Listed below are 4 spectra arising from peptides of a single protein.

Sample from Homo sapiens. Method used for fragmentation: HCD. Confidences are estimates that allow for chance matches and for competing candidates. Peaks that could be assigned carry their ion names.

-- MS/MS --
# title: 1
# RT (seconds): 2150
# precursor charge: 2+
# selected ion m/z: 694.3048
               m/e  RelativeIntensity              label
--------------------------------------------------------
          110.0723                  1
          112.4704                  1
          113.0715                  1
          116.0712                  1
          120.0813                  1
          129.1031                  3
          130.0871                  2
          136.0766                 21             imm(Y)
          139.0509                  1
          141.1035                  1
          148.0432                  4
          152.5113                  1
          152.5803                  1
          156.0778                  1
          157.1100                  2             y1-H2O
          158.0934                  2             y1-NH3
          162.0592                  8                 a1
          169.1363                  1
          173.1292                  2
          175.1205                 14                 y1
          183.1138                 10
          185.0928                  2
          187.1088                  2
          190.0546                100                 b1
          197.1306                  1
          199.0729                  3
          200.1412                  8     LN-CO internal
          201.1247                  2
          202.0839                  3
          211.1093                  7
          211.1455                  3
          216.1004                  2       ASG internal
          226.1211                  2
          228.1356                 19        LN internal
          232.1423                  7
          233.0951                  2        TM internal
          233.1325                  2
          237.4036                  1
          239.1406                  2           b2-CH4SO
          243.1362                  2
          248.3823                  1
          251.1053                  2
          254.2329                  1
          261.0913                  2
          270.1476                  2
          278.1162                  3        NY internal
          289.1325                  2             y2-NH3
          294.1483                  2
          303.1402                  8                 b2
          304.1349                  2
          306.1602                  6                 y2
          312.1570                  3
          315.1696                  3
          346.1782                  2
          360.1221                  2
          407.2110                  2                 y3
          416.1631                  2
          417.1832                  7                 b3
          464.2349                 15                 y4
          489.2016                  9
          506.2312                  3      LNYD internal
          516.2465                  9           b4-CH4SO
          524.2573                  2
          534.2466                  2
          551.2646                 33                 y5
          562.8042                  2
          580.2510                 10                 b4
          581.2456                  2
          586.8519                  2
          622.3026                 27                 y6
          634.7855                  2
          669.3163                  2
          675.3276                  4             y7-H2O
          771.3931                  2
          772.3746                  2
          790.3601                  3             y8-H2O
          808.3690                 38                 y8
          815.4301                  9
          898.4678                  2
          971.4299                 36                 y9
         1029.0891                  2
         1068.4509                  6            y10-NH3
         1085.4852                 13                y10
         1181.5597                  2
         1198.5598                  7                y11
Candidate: [+42.0106]-M[+15.9949]LNYDAASGTMR 0.99

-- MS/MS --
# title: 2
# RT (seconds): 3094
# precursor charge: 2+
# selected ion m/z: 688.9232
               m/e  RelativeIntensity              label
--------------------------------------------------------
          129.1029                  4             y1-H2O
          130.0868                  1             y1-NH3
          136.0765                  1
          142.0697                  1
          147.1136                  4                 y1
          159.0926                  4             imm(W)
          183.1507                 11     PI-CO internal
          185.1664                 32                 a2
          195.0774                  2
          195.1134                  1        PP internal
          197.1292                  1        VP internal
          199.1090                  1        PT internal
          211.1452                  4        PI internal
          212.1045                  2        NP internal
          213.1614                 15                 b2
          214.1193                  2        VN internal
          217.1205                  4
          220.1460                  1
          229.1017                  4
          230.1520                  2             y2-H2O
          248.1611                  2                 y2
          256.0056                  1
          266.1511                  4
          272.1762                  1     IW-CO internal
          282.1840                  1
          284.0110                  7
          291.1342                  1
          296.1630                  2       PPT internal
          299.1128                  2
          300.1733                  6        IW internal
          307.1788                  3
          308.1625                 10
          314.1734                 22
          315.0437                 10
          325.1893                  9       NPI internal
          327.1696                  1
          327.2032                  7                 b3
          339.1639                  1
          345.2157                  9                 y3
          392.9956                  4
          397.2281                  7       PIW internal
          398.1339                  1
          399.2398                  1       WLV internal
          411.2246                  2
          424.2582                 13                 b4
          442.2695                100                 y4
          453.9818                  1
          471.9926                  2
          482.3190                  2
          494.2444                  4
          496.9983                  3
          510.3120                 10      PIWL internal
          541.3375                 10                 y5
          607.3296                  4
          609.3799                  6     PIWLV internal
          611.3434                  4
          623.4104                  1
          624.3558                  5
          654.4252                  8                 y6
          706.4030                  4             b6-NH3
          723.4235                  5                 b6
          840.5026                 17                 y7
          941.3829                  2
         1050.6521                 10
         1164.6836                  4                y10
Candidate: LVNPIWLVPPTK 0.99

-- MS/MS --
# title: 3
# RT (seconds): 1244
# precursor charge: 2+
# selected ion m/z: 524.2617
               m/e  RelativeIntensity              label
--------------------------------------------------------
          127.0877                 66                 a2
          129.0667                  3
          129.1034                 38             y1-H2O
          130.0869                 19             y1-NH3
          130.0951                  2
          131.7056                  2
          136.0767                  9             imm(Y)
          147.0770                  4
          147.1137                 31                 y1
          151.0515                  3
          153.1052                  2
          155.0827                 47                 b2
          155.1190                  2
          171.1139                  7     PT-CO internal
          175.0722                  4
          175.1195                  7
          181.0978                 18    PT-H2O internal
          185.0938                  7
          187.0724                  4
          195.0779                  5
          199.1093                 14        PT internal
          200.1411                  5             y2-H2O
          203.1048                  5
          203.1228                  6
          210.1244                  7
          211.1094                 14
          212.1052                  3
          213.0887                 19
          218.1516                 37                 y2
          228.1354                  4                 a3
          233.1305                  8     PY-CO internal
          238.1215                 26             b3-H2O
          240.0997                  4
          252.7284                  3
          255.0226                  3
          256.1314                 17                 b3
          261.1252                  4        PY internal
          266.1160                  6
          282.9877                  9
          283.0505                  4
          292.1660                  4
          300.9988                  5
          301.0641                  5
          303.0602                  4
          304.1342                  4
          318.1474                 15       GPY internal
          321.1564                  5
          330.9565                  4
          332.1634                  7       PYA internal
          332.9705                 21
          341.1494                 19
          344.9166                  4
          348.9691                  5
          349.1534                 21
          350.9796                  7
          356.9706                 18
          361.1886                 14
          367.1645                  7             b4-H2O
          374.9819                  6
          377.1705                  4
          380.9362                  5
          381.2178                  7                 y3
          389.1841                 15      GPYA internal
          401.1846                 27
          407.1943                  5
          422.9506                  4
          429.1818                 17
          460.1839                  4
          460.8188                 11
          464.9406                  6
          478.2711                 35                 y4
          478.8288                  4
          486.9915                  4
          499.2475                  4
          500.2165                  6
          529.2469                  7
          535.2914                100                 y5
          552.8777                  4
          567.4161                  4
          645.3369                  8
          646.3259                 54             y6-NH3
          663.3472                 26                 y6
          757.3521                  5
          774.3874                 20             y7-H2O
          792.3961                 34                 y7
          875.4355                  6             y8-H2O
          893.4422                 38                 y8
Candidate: GPTEQGPYAK 0.99

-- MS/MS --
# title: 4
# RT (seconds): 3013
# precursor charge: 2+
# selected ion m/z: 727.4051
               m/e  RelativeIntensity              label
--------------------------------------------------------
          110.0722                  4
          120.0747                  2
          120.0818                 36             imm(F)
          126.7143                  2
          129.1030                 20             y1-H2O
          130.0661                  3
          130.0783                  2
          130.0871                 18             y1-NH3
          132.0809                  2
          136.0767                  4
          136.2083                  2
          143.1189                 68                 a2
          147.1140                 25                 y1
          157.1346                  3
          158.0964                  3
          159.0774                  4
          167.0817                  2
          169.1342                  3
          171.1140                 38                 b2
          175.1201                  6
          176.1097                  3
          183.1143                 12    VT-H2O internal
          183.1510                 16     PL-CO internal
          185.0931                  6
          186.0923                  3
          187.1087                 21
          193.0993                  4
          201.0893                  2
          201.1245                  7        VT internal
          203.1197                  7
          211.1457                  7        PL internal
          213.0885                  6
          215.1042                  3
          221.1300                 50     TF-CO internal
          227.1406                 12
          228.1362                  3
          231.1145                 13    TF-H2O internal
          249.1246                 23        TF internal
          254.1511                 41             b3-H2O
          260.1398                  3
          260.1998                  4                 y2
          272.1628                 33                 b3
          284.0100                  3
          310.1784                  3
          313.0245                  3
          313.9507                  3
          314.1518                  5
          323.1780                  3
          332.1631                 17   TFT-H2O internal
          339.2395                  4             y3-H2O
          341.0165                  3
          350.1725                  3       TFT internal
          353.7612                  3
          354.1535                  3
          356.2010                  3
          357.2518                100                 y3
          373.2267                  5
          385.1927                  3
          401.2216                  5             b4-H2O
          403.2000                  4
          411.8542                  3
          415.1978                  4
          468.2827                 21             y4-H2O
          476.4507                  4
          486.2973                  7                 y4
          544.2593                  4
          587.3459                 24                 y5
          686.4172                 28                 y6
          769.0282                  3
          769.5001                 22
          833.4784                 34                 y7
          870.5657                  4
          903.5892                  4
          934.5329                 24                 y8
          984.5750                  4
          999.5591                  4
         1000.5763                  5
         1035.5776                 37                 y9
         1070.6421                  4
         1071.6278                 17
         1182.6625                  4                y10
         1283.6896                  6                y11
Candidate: AVTFTTFVTEPLK 0.99

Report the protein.
Chloride channel CLIC-like protein 1 (CLCC1, Q96S66).

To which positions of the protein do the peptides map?
MLNYDAASGTMR (29-40), LVNPIWLVPPTK (287-298), AVTFTTFVTEPLK (301-313), GPTEQGPYAK (405-414).

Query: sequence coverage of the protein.
9% of the sequence (47 out of 551 residues).